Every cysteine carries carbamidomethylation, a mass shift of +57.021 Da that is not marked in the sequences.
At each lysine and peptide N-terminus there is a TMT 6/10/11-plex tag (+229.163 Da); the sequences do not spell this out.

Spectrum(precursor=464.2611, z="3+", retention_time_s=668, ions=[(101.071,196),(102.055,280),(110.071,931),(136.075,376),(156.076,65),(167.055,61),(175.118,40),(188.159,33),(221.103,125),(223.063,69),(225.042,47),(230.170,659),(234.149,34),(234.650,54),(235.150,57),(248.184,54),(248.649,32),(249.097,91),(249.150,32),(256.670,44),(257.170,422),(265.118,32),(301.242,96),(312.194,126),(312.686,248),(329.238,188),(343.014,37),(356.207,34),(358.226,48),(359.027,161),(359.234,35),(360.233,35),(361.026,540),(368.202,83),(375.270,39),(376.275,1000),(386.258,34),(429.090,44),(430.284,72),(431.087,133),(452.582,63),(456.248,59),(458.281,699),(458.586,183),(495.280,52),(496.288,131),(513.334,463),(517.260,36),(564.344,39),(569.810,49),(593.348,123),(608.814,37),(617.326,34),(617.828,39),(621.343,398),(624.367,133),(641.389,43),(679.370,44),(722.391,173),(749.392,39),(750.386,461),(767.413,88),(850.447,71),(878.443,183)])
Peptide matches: {"VEYEQHK": "near certain"}
PTMs: only the fixed ones; Elemental formula: C57[13C]8H101N13[15N]2O18; Bond coverage: 6 of 6; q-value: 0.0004; Protein match: Golgin subfamily A member 1 (GOLGA1, A0A8V1AHG3); Protein's organism: Gallus gallus; Residues the ladder does not order: none
Identified fragments: imm. Q at 101.071, imm. E at 102.055, imm. H at 110.071, imm. Y at 136.075, intact tag at 230.170, y(2)²⁺ at 257.170, a(1) at 301.242, y(3)-NH3²⁺ at 312.686, b(1) at 329.238, y(1) at 376.275, a(2) at 430.284, b(2) at 458.281, parent-NH3³⁺ at 458.586, y(2) at 513.334, a(3) at 593.348, b(3) at 621.343, y(3)-NH3 at 624.367, y(3) at 641.389, a(4) at 722.391, b(4) at 750.386, a(5) at 850.447, b(5) at 878.443

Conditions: The analysed material came from Gallus gallus. Recorded for this sample: strain: specific-pathogen-free chicken; material: bursa of Fabricius; fraction: 5. Protein cleavage by trypsin. Spectra from Q Exactive Plus, fragmentation method HCD.